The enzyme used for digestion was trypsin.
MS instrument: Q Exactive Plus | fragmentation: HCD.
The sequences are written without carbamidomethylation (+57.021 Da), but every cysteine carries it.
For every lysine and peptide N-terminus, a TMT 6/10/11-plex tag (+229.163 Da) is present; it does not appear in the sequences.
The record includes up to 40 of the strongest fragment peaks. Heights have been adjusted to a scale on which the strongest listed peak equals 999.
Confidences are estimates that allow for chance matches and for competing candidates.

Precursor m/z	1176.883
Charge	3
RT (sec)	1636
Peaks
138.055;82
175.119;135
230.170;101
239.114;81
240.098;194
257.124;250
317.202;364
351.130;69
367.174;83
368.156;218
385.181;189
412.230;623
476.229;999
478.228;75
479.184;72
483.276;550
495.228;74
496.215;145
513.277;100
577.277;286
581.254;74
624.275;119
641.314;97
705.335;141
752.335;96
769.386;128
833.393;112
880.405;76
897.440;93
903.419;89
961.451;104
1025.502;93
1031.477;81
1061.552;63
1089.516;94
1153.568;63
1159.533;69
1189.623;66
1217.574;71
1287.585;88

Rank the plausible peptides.
SPS(ph)PPQQQQQQQQQQQQQQQQQTPGM(ox)R (98%)

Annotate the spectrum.
476.229 y4 | 412.230 y4-CH4SO | 483.276 b3-H3PO4 | 317.202 b1 | 577.277 y5 | 257.124 internal-QQ | 385.181 internal-QQQ | 705.335 y6 | 175.119 y1 | 833.393 y7 | 961.451 y8 | 230.170 cleaved tag | 513.277 y5-CH4SO | 1089.516 y9 | 903.419 b6 | 1287.585 b9 | 1031.477 b7 | 581.254 b3 | 1217.574 y10 | 1159.533 b8 | 1189.623 b9-H3PO4 | 1061.552 b8-H3PO4 | 1153.568 y10-CH4SO